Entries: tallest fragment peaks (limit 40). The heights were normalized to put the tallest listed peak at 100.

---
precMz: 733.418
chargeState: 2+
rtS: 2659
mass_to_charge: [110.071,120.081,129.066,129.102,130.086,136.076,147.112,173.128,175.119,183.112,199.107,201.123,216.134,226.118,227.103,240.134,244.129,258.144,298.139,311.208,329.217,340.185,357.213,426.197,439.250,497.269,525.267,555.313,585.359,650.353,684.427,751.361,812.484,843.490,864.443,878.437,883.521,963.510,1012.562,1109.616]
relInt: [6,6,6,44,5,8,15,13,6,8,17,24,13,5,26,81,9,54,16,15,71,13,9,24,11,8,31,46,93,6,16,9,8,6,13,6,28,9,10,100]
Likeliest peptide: LSGVPEAQVPELVK
Confidence: confident
PTMs: none
Calculated mass: 1464.8188 Da
Explained intensity: 87%
Bond coverage: 9 of 13
Measured neutral mass: 1464.821 Da
Residues the ladder does not order: L1-S2, P10-V13
Assignments:
y1-H2O 129.102
y1-NH3 130.086
y1 147.112
a2 173.128
b2-H2O 183.112
PE-CO internal 199.107
b2 201.123
SGV-H2O internal 226.118
PE internal 227.103
b3-H2O 240.134
SGV internal 244.129
b3 258.144
PEA internal 298.139
a4 329.217
PEL internal 340.185
b4 357.213
PEAQ internal 426.197
PEAQV internal 525.267
y10 2+ 555.313
y5 585.359
y6 684.427
y7 812.484
b9-NH3 864.443
y8 883.521
y9 1012.562
y10 1109.616

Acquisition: Protease: trypsin. Acquisition: HCD on Q Exactive.